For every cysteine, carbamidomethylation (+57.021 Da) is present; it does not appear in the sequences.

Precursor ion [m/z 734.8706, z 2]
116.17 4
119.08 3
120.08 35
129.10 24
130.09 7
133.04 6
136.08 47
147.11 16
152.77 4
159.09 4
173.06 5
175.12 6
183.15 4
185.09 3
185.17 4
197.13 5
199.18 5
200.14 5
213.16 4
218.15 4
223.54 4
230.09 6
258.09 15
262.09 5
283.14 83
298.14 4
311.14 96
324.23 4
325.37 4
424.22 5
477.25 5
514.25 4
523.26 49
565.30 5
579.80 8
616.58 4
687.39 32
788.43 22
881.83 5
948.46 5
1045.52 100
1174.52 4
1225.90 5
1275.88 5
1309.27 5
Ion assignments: 147.11 y1 | 477.25 y4 | 687.39 y6 | 788.43 y7 | 948.46 y8 | 1045.52 y9 | 523.26 y9++ | 579.80 y10++ | 311.14 b2 | 424.22 b3 | 129.10 y1-H2O | 130.09 y1-NH3 | 514.25 y9-H2O++ | 283.14 a2 | 230.09 internal-PC-CO | 258.09 internal-PC | 262.09 internal-CT | 120.08 immonium F | 133.04 immonium C(cam) | 136.08 immonium Y
Ranking:
* YFIPCTPLGCLK - 99%
Modified residues: only the fixed ones
Elemental formula: C68H105N15O17S2
Mass error: +0.8 ppm
Matched intensity: 84%
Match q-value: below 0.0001
Order not shown by the fragments: Y1-F2, P7-L8, G9-L11

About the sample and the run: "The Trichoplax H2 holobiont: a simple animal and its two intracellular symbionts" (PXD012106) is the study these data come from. This sample is of Trichoplax sp. H2 origin. The sample: material: whole animals. Protein digestion was performed with trypsin. Instrument = Q Exactive; fragmentation = HCD.